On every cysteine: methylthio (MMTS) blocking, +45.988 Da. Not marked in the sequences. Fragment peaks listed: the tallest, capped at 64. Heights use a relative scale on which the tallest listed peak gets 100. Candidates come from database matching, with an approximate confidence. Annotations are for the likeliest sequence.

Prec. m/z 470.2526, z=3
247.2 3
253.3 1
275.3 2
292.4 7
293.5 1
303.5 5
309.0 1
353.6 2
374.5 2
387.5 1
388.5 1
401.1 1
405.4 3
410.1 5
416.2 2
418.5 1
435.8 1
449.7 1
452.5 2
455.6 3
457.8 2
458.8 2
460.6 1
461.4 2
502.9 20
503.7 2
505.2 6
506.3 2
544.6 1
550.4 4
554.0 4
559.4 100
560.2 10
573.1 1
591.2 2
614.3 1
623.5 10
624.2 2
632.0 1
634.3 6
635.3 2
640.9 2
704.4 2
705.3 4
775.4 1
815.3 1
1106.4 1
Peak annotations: 559.4 (y10^2+) | 502.9 (y9^2+) | 623.5 (y11^2+) | 292.4 (b2) | 634.3 (y5) | 505.2 (y4) | 554.0 (b10^2+) | 550.4 (y10-18^2+) | 705.3 (y6) | 405.4 (b3) | 704.4 (b6) | 353.6 (y6^2+) | 591.2 (b5) | 506.3 (y4 isotope) | 635.3 (y5 isotope)
Possible peptides:
  YKIGELAESDRK	0.99
Theoretical neutral mass: 1407.7358 Da; Explained intensity: 73%; Bond coverage: 8 of 11; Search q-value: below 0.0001; Protein match: Cytochrome b5 (BEMITA_LOCUS7155, A0A9P0ADF2); Species: Bemisia tabaci; Precursor neutral mass: 1407.736 Da

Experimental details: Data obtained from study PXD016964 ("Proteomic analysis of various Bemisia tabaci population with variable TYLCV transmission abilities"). The specimen is from Bemisia tabaci. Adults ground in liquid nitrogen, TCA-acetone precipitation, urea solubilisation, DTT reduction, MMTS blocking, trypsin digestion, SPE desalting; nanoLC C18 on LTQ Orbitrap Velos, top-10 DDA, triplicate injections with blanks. Sample conditions: material: whole adult insects; medium: cotton seedlings. The digesting enzyme was trypsin. Measurements were performed with LTQ Orbitrap Velos as the instrument. Fragment m/z values are accurate only to about 0.5.